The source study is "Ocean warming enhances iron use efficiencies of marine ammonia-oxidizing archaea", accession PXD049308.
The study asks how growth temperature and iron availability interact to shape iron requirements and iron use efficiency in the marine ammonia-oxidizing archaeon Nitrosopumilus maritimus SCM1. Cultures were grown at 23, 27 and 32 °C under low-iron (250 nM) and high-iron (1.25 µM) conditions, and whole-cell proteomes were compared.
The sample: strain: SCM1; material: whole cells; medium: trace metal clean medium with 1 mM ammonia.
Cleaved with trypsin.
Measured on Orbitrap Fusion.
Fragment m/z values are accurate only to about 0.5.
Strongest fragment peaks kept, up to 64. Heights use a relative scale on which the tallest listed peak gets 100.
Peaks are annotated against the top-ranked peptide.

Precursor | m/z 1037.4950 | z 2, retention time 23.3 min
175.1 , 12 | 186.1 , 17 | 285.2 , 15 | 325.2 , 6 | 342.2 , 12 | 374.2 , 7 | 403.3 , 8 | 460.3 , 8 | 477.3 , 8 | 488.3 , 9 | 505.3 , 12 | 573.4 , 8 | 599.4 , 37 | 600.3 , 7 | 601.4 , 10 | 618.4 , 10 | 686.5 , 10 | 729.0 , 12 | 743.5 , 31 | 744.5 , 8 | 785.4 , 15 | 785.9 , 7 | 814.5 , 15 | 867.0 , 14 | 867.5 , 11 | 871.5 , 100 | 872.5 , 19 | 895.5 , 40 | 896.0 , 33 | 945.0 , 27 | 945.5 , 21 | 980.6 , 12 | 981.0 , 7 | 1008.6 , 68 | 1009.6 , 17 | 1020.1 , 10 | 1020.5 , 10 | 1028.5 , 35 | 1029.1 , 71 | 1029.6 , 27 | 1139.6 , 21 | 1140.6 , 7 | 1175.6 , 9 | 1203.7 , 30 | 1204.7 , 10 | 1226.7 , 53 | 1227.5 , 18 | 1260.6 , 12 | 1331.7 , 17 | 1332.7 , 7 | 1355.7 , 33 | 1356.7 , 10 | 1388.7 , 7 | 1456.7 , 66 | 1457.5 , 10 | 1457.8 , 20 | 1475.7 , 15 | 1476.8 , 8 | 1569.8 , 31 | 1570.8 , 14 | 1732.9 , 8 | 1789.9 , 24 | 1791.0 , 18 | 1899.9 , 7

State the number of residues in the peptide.
It contains 20 residues.

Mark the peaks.
y9 871.5
y10 1008.6
y14 1456.7
y12 1226.7
y17++ 895.5
y5 599.4
parent-H2O++ 1028.5
y13 1355.7
y7 743.5
y15 1569.8
b11 1203.7
y18++ 945.0
y17 1789.9
y11 1139.6
y9 isotope 872.5
y12 isotope 1227.5
y17 isotope 1791.0
b2 186.1
y10 isotope 1009.6
b13 1331.7
b3 285.2
y8 814.5
b15 1475.7
y15++ 785.4
y16++ 867.0
y15 isotope 1570.8
b5 505.3
y14++ 729.0
y19++ 980.6
y1 175.1
b4 342.2
b12 1260.6
b11 isotope 1204.7
b6 618.4
y13 isotope 1356.7
y6 686.5
b6-NH3 601.4
b5-NH3 488.3
a11 1175.6
b15 isotope 1476.8
a5 477.3
y16 1732.9
y7 isotope 744.5
b19 1899.9
y3 374.2
y11 isotope 1140.6
b13 isotope 1332.7
b14 1388.7
b4-NH3 325.2

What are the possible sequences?
* NAVGYLTESMHGAGSPQAQR [99%]

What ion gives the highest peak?
m/z 871.5: y9, the last 9 residues (GAGSPQAQR), charge 1+.